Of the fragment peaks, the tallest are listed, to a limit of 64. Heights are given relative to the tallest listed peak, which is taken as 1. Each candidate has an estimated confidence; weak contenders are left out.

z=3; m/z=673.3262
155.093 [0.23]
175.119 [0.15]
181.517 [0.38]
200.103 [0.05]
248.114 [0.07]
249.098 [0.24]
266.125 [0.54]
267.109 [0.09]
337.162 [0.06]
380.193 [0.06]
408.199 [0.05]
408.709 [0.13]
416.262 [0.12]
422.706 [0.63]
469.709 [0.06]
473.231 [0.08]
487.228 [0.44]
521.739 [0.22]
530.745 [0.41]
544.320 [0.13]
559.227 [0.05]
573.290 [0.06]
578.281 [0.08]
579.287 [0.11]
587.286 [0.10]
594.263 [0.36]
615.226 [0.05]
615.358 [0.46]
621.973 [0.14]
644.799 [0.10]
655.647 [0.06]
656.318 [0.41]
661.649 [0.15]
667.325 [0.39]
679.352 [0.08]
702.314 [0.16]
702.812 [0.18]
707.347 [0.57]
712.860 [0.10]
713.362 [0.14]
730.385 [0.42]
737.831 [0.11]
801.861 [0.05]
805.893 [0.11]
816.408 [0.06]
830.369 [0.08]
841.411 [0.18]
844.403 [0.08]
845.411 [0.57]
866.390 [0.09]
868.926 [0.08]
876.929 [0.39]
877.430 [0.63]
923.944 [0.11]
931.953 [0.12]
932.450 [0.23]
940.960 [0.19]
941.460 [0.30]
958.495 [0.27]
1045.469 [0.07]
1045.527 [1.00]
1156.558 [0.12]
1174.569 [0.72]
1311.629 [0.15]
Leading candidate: HQAAGELHESIDDAQGAIR
Probability: 99%
Modified residues: none
Molecular formula: C83H132N28O31
Calculated mass: 2016.9613 Da
Precursor mass error: -2.3 ppm
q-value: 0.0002
From protein: Intraflagellar transport protein 172 (IFT172, Q5DM57)
Location: 1358-1376
Precursor neutral mass: 2016.957 Da
Matched peaks:
175.119 → y1
200.103 → internal QA
248.114 → b2-H2O
249.098 → b2-NH3
266.125 → b2
267.109 → internal HE
337.162 → b3
380.193 → internal ELH
408.199 → b4
416.262 → y4
422.706 → b8 2+
487.228 → b9 2+
521.739 → b10-H2O 2+
530.745 → b10 2+
544.320 → y5
578.281 → b11-H2O 2+
587.286 → b11 2+
594.263 → b6
615.358 → y6
644.799 → b12 2+
656.318 → y12 2+
667.325 → parent-H2O 3+
679.352 → a7
702.314 → b13 2+
702.812 → b13 2+ iso1
707.347 → b7
712.860 → y13 2+
713.362 → y7-NH3
730.385 → y7
737.831 → b14 2+
801.861 → b15 2+
805.893 → y15 2+
816.408 → a8
830.369 → b16 2+
841.411 → y16 2+
844.403 → b8
845.411 → y8
876.929 → y17 2+
877.430 → y17 2+ iso1
931.953 → y18-H2O 2+
932.450 → y18-NH3 2+
940.960 → y18 2+
941.460 → y9-NH3
958.495 → y9
1045.527 → y10
1174.569 → y11
1311.629 → y12

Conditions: This one is from Chlamydomonas reinhardtii. The peptides come from proteins digested with trypsin. Measured on Orbitrap Eclipse.